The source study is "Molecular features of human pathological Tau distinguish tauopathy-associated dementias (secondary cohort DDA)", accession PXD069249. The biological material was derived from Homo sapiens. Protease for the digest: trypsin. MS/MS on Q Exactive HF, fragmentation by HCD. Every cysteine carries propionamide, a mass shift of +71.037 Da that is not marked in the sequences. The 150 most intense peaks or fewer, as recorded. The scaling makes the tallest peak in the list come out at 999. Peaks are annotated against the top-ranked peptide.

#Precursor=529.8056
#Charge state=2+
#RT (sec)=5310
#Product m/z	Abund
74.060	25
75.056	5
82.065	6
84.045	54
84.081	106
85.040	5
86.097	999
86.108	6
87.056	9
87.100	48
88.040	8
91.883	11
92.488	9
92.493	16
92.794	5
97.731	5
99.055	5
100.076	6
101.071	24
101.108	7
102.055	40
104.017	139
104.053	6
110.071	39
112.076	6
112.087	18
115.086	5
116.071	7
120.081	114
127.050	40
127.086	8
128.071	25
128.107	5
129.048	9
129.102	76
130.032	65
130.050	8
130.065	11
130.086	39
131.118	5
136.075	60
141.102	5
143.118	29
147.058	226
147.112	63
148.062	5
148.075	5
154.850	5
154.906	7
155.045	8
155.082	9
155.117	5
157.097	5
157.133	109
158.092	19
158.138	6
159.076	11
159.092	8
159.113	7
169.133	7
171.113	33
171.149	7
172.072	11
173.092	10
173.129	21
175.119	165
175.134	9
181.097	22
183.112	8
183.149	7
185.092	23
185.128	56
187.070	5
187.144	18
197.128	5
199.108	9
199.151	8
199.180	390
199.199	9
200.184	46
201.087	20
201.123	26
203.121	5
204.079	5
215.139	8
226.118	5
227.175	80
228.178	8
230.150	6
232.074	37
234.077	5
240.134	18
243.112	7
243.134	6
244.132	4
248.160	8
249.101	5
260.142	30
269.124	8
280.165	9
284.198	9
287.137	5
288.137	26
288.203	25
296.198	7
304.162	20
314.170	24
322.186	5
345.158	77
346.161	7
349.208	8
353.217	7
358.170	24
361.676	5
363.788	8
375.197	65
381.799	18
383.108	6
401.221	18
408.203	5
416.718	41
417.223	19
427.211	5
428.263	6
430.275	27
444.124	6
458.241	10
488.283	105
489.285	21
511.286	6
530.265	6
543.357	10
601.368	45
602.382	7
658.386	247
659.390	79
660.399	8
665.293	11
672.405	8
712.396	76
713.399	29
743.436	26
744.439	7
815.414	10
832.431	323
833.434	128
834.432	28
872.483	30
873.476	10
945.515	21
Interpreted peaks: 84.045 is immonium E-H2O | 86.097 is immonium L/I | 87.100 is immonium L/I isotope | 102.055 is immonium E | 112.087 is immonium R-NH3 | 143.118 is internal-GL-CO | 157.133 is internal-LA-CO | 158.092 is y1-NH3 | 158.138 is internal-LA-CO isotope | 171.113 is internal-GL | 173.092 is internal-AE-CO | 175.119 is y1 | 185.128 is internal-LA | 199.180 is a2 | 200.184 is a2 isotope | 201.087 is internal-AE | 204.079 is internal-CG-CO | 227.175 is b2 | 228.178 is b2 isotope | 232.074 is internal-CG | 260.142 is internal-LC-CO | 284.198 is internal-GLL | 287.137 is y2-NH3 | 288.137 is internal-LC | 304.162 is y2 | 314.170 is internal-LAE | 345.158 is internal-LCG | 346.161 is internal-LCG isotope | 358.170 is y3-NH3 | 375.197 is y3 | 401.221 is b3 | 408.203 is y7-NH3^2+ | 416.718 is y7^2+ | 417.223 is y7^2+ isotope | 458.241 is b4 | 488.283 is y4 | 489.285 is y4 isotope | 601.368 is y5 | 658.386 is y6 | 659.390 is y6 isotope | 660.399 is y6 2nd isotope | 815.414 is y7-NH3 | 832.431 is y7 | 833.434 is y7 isotope | 834.432 is y7 2nd isotope | 945.515 is y8
ID: LLCGLLAER, 0.99
Mods: only the fixed ones
Calculated monoisotopic mass: 1057.5954 Da
Mass error: +1.2 ppm
Matched intensity: 65%
Cleavages seen: 8 of 8
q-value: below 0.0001
Source protein: Macrophage migration inhibitory factor (MIF, P14174)
Organism: Homo sapiens